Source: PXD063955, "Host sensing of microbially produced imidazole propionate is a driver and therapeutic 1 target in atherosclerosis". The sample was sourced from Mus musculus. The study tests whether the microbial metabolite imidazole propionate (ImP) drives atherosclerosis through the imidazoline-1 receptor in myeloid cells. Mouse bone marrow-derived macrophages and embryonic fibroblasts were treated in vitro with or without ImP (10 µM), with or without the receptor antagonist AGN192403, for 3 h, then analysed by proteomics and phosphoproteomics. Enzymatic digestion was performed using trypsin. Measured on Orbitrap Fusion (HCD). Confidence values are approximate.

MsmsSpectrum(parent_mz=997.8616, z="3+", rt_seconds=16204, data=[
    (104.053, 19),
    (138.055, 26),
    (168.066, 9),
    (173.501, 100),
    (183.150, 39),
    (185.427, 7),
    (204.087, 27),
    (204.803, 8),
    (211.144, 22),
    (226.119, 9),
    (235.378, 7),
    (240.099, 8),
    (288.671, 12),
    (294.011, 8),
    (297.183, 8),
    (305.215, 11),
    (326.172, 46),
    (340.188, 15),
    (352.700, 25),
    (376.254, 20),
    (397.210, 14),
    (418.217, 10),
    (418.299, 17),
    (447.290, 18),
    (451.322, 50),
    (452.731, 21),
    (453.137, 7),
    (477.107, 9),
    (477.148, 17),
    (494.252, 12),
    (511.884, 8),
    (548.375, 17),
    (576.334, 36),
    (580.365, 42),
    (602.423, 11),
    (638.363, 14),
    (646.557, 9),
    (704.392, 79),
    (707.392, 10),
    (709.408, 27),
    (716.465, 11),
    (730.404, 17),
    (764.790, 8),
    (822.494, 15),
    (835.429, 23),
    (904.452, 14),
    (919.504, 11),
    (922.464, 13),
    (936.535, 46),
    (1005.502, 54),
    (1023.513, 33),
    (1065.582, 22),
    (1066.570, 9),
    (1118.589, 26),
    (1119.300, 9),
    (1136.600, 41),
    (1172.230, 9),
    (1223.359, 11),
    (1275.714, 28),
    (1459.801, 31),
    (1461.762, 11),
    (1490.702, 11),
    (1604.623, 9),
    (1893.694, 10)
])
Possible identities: {"[+304.2071]-AAEQMSTLPIDAPSPLENLEQ[+0.9840]K[+304.2071]": "very strong, 99%"}
PTMs: a TMTpro tag on the N-terminus, deamidation on Q21 and a TMTpro tag on K22
Chemical formula: C118[13C]14H217N27[15N]4O44S
Monoisotopic mass: 2990.5767 Da
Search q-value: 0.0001
Precursor neutral mass: 2990.563 Da
Order taken from the database: P9-D11, P13-S14, P15-L16
Matched peaks:
* 104.053 = Imm-M
* 183.150 = int LP-CO
* 211.144 = int LP
* 305.215 = tag ion
* 326.172 = int PID
* 340.188 = int PLE
* 376.254 = b1+
* 397.210 = int PIDA
* 447.290 = b2+
* 451.322 = y1+
* 576.334 = b3+
* 580.365 = y2+
* 638.363 = y8++
* 704.392 = b4+
* 709.408 = y3+
* 730.404 = y10++
* 822.494 = y4+
* 835.429 = b5+
* 904.452 = b6-H2O+
* 919.504 = y5-NH3+
* 922.464 = b6+
* 936.535 = y5+
* 1005.502 = b7-H2O+
* 1023.513 = b7+
* 1065.582 = y6+
* 1118.589 = b8-H2O+
* 1136.600 = b8+
* 1275.714 = y8+
* 1459.801 = y10+
* 1461.762 = b11+